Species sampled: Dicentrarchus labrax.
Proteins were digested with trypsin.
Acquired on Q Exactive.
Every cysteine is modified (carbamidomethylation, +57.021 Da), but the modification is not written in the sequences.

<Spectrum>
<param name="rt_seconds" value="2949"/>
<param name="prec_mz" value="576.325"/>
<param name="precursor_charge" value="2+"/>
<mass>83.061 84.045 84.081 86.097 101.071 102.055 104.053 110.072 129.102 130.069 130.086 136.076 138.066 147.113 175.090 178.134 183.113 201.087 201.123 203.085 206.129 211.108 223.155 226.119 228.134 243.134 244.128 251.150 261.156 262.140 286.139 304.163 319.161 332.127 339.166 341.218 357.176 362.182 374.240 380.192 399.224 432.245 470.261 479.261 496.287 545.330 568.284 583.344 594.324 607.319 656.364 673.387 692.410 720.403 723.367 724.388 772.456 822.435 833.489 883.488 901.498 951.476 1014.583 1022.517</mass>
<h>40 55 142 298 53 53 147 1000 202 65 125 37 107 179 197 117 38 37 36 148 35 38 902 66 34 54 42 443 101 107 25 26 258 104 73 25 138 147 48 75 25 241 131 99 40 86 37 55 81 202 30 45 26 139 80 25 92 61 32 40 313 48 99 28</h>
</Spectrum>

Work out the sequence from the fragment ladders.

For precursor m/z 576.325 and charge 2+: neutral mass 1150.635 Da.

The y series goes from the C-terminus, and its starting value is water plus a proton (19.018):
y1 147.113: +128.095 = K
y2 262.140: +115.027 = D
y3 319.161: +57.021 = G
y4 432.245: +113.084 = L/I
y5 545.330: +113.085 = L/I
y6 673.387: +128.057 = Q
y7 772.456: +99.069 = V
y8 901.498: +129.042 = E
y9 1014.583: +113.085 = L/I
Gap between the last y ion and the whole peptide (MH+): 137.06 = H

Reading the b ions from the N-terminus, with a proton (1.007) as the start:
b2 251.150: +250.143 = possibly H + L/I
b3 380.192: +129.042 = E
b4 479.261: +99.069 = V
b5 607.319: +128.058 = Q
b6 720.403: +113.084 = L/I
b7 833.489: +113.086 = L/I
From the final b ion to the full peptide (MH+, water subtracted): 300.14 = an unassigned stretch

The match is the peptide HIEVQILGDK. Its calculated mass is 1150.635 Da. The mass differences alone cannot distinguish L from I.

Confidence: 99%
Peak labels: 84.045 immonium E-H2O | 84.081 immonium K-NH3 | 86.097 immonium L/I | 101.071 immonium Q | 102.055 immonium E | 110.072 immonium H | 129.102 y1-H2O | 130.086 y1-NH3 | 147.113 y1 | 223.155 a2 | 228.134 int. VQ | 243.134 int. IE | 244.128 y2-H2O | 251.150 b2 | 262.140 y2 | 286.139 int. LGD | 304.163 b5++ | 319.161 y3 | 339.166 int. EVQ-H2O | 341.218 int. VQI | 357.176 int. EVQ | 362.182 b3-H2O | 380.192 b3 | 399.224 int. ILGD | 432.245 y4 | 470.261 int. IEVQ | 479.261 b4 | 545.330 y5 | 607.319 b5 | 656.364 y6-NH3 | 673.387 y6 | 692.410 a6 | 720.403 b6 | 772.456 y7 | 833.489 b7 | 883.488 y8-H2O | 901.498 y8 | 1014.583 y9